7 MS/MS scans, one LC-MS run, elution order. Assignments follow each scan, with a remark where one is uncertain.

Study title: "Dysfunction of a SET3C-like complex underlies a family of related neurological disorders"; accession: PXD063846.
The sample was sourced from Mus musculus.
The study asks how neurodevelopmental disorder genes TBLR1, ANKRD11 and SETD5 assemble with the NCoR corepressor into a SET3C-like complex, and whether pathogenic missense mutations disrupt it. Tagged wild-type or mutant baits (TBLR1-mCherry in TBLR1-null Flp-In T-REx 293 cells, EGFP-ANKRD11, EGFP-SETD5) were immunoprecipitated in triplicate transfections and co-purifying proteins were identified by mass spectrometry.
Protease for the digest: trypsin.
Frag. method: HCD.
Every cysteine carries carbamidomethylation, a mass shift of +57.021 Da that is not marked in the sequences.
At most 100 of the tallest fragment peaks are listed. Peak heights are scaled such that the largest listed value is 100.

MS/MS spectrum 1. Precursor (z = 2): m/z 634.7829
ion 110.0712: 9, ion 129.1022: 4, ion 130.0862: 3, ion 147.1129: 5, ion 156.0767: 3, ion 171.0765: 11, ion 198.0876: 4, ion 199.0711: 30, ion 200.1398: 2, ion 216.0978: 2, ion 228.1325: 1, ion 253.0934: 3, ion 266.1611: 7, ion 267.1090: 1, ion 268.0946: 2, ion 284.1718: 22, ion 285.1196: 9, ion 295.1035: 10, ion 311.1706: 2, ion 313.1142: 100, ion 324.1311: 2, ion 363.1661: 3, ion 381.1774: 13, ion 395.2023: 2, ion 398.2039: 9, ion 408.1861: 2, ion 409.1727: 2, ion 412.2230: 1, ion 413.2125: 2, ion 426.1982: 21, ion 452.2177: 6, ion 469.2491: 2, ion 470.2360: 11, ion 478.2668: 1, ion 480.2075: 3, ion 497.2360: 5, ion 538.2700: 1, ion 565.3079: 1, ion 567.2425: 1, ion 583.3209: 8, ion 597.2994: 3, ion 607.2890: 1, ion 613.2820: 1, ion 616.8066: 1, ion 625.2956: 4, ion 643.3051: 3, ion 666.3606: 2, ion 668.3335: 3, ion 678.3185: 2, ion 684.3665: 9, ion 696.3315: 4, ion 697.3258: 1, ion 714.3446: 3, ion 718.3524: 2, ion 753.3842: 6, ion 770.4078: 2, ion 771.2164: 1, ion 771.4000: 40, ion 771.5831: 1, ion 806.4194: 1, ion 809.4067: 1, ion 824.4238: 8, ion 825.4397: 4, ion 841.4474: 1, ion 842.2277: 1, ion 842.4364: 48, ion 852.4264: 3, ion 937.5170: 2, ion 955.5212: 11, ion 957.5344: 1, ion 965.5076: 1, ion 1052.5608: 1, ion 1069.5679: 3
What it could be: none found
Measured neutral mass: 1267.551 Da

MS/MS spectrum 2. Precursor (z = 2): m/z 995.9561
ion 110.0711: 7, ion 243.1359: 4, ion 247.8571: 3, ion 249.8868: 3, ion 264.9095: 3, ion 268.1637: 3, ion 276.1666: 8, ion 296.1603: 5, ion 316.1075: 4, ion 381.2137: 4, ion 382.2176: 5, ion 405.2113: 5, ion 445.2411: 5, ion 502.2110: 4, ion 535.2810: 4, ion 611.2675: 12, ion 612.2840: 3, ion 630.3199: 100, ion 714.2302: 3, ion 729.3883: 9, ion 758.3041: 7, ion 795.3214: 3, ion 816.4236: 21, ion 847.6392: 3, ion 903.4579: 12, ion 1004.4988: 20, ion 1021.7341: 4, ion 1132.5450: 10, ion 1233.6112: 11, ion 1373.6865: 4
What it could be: {"(pyro)-QALEEGM(ox)TQTSSVPQETR": 0.99}
Precursor error: +1.4 ppm; Share of listed intensity explained: 78%; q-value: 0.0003; From protein: Histone-lysine N-methyltransferase SETD5 (Setd5, Q5XJV7); Measured neutral mass: 1989.898 Da
Peaks accounted for: 243.14 (int(LE)) | 268.16 (a(3)) | 276.17 (y(2)) | 296.16 (b(3)) | 405.21 (y(3)) | 611.27 (b(6)) | 630.32 (y(5)) | 729.39 (y(6)) | 758.30 (b(7)) | 816.42 (y(7)) | 903.46 (y(8)) | 1004.50 (y(9)) | 1132.55 (y(10)) | 1233.61 (y(11))

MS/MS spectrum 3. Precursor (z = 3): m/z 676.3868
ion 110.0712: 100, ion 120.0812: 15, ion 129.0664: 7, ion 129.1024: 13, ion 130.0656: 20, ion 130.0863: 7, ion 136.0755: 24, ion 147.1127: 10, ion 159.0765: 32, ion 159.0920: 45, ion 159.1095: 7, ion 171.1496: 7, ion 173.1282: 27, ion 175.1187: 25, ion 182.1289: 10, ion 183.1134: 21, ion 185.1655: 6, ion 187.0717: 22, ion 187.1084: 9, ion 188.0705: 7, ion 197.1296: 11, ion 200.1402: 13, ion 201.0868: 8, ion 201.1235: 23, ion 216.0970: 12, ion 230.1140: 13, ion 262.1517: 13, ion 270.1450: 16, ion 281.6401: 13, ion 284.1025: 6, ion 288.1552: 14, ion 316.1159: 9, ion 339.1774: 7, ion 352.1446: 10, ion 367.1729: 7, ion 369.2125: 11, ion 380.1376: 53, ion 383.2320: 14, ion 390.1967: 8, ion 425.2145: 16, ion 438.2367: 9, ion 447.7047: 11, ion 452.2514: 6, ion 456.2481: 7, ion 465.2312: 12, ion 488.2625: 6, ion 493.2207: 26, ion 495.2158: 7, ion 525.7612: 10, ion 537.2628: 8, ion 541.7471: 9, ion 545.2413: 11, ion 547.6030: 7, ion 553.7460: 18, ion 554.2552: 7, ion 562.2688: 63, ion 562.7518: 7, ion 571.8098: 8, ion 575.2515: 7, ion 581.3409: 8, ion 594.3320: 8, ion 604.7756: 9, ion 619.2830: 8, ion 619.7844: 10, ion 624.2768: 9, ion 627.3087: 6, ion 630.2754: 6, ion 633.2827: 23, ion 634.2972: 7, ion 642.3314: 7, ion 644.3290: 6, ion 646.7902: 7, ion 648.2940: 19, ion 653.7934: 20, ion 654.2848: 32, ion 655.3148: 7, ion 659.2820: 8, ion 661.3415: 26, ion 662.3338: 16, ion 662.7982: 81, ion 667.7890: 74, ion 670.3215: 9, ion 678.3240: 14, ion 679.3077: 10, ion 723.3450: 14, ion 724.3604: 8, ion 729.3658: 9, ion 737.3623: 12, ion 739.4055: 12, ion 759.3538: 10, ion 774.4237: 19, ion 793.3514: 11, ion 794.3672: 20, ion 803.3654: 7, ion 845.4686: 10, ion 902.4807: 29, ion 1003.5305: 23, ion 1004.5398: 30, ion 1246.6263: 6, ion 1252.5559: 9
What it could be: no confident match
Measured neutral mass: 2026.139 Da

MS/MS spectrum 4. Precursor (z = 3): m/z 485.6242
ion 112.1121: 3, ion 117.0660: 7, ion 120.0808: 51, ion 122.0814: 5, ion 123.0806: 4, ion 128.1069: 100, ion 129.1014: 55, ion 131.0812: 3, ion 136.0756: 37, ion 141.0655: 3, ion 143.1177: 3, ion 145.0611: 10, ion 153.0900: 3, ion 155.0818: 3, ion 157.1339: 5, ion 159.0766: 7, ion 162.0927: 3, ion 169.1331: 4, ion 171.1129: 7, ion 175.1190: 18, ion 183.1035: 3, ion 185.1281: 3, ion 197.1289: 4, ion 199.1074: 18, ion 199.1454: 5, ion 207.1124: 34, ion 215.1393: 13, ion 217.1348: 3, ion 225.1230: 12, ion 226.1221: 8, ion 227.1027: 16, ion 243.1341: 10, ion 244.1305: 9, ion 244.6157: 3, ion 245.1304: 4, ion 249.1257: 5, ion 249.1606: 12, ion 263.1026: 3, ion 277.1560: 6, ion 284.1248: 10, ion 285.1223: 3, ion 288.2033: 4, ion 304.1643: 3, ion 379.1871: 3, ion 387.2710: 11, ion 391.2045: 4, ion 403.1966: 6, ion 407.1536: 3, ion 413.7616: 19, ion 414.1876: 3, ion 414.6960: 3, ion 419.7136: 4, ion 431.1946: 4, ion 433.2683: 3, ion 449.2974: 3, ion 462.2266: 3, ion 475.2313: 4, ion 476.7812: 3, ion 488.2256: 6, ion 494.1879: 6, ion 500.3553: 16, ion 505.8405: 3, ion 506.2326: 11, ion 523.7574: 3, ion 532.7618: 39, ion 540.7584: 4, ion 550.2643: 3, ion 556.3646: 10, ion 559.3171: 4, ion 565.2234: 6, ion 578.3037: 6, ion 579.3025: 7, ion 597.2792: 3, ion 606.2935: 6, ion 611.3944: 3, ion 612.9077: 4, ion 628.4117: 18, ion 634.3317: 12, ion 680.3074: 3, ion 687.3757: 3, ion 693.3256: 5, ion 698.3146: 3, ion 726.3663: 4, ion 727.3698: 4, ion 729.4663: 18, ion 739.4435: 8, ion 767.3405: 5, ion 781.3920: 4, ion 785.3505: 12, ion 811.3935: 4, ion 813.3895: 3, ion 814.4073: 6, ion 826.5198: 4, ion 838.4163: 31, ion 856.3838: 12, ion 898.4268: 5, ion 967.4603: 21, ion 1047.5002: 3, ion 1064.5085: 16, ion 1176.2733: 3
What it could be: no reliable match
Measured neutral mass: 1453.851 Da

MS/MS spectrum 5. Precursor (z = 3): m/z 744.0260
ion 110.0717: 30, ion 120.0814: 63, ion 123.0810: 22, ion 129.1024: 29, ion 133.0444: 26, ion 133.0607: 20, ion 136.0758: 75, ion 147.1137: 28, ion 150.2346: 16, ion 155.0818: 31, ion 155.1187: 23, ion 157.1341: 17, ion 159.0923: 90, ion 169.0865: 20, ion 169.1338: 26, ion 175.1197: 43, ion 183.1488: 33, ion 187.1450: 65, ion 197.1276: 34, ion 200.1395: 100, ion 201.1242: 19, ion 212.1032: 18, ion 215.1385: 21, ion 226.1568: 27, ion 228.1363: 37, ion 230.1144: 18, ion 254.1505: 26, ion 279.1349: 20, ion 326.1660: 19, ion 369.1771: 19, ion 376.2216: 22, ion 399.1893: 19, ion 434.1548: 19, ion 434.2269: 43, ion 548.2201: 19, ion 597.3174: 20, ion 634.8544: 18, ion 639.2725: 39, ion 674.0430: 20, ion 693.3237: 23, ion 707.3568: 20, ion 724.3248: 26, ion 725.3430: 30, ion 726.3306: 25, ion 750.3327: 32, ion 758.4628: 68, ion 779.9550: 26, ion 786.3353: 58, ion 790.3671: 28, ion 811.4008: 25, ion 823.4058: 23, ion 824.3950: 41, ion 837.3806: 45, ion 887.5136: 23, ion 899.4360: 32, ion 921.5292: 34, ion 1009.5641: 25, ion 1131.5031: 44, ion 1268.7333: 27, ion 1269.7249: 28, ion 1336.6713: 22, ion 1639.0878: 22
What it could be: not identified
Measured neutral mass: 2229.056 Da

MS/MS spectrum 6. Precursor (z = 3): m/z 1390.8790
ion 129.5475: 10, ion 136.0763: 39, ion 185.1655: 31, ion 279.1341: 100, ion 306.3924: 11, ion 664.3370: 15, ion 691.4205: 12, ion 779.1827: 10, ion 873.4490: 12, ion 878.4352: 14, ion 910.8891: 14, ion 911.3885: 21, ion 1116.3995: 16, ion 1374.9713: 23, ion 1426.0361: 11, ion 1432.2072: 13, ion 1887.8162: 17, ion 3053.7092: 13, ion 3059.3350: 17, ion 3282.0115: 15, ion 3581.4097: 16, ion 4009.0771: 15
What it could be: not identified
Measured neutral mass: 4169.615 Da

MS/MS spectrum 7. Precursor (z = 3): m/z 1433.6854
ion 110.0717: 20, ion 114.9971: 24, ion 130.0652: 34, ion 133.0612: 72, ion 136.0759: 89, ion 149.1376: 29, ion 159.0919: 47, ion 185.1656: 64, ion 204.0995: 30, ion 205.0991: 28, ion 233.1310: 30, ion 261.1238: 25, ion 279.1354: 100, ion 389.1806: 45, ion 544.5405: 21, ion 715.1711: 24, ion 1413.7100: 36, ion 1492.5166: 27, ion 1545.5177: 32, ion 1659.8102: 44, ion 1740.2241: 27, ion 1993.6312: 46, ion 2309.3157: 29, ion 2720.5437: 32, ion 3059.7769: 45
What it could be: none found
Measured neutral mass: 4298.034 Da